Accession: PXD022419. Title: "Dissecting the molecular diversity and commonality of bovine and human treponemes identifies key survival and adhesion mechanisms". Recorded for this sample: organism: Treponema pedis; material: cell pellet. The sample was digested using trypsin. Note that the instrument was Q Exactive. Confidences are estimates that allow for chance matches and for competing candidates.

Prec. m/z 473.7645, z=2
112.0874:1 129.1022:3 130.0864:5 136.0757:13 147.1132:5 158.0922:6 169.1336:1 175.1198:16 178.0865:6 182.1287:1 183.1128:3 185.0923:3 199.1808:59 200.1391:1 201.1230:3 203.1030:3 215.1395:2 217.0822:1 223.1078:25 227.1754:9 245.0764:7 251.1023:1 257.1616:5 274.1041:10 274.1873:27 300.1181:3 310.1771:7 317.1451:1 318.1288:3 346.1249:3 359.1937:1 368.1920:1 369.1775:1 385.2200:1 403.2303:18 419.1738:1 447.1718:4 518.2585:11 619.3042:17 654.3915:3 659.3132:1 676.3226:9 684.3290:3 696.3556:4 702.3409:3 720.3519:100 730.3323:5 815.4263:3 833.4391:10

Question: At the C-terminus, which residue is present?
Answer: Arginine (R)

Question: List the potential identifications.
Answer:
- LITTDEVR (0.99)

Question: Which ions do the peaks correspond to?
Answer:
y6 720.3519
a2 199.1808
y2 274.1873
y3 403.2303
y5 619.3042
y1 175.1198
y4 518.2585
y7 833.4391
b2 227.1754
internal DE 245.0764
y1-NH3 158.0922
y2-NH3 257.1616
internal TTDE 447.1718
internal TDE 346.1249
internal TT-H2O 185.0923
internal TTD 318.1288
y6-H2O 702.3409
internal TT 203.1030
internal TTD-H2O 300.1181
y7-H2O 815.4263
internal IT 215.1395
imm R-NH3 112.0874
internal TD 217.0822
y3-H2O 385.2200